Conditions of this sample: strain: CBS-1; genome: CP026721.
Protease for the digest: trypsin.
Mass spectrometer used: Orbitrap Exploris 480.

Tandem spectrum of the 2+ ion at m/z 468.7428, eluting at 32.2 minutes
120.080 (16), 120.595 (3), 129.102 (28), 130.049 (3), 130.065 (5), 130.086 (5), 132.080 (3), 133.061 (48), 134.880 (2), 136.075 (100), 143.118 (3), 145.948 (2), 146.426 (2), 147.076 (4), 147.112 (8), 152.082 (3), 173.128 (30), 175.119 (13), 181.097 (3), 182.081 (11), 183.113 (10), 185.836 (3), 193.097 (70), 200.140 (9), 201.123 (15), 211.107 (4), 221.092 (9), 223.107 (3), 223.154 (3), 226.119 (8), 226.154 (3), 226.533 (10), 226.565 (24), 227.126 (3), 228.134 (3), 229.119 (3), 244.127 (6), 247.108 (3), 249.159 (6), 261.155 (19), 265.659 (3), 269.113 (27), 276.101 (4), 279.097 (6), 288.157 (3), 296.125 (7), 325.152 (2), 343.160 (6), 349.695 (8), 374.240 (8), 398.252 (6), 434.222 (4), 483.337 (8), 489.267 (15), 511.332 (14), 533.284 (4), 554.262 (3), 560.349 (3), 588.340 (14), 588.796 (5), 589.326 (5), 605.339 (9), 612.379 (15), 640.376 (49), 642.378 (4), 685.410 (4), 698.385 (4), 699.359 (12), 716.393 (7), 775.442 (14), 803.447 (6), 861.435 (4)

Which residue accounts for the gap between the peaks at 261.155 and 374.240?
That is a gap of 113.085, so it matches leucine or isoleucine (L/I) (residue mass 113.084).

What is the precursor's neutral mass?
935.471 Da; that is (m/z − 1.00728) times 2.

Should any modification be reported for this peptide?
No reportable modification.

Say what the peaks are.
imm. Y = 136.075, a2 = 193.097, y1-H2O = 129.102, y2 = 261.155, y4 = 489.267, y5 = 588.340, y6-NH3 = 699.359, b2 = 221.092, y6-H2O++ = 349.695, y1 = 147.112, y3 = 374.240, y6 = 716.393, y2-NH3 = 244.127, int. QVD = 343.160, y1-NH3 = 130.086, y6-H2O = 698.385, y7-H2O = 861.435

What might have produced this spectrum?
* GYQVDLNK: 99%